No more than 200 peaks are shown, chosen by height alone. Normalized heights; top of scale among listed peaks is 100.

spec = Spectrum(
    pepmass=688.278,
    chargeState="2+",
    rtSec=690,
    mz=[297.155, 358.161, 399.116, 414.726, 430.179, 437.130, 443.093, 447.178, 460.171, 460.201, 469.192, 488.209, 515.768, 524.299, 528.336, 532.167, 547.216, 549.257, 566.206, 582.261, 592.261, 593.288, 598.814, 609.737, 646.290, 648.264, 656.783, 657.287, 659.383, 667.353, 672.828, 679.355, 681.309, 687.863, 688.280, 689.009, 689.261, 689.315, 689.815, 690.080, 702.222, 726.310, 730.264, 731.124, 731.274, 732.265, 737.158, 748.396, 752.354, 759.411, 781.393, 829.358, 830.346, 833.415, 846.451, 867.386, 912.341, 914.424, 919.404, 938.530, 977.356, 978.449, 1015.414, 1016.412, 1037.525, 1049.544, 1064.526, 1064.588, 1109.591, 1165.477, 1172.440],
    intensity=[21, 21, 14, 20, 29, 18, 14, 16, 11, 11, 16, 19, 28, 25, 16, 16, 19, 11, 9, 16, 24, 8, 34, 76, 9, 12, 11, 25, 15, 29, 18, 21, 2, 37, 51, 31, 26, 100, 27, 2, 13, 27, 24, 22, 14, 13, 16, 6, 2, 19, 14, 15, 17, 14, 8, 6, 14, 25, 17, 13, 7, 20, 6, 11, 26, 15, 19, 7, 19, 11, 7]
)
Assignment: ASSDWVM[+15.9949]DSM[+15.9949]SK, probability 90%
Modifications: oxidation on M7 and oxidation on M10
Chemical formula: C55H86N14O23S2
Monoisotopic mass: 1374.5432 Da
Cleavages seen: 3 of 11
Measured neutral mass: 1374.541 Da
Stretches of unproven order: A1-D4, M7-K12
Explained peaks:
ion	m/z
y6	730.264
y7	829.358
y8	1015.414
b5	547.216
b6	646.290
y5-NH3	566.206
b9-H2O	977.356
precursor++	688.280
y6 isotope	731.274

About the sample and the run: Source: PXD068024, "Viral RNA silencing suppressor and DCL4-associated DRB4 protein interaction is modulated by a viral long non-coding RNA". Sampled organism(s): Nicotiana benthamiana. Sample conditions: material: leaf; treatment: TurboID-EYFP-p14 (bait); extract: streptavidin enrichment of biotinylated proteins; dose: 200 µM biotin; time: 40 h post-infiltration plus 6 h biotin; method: timsTOF Pro 2, DDA. The digesting enzyme was trypsin.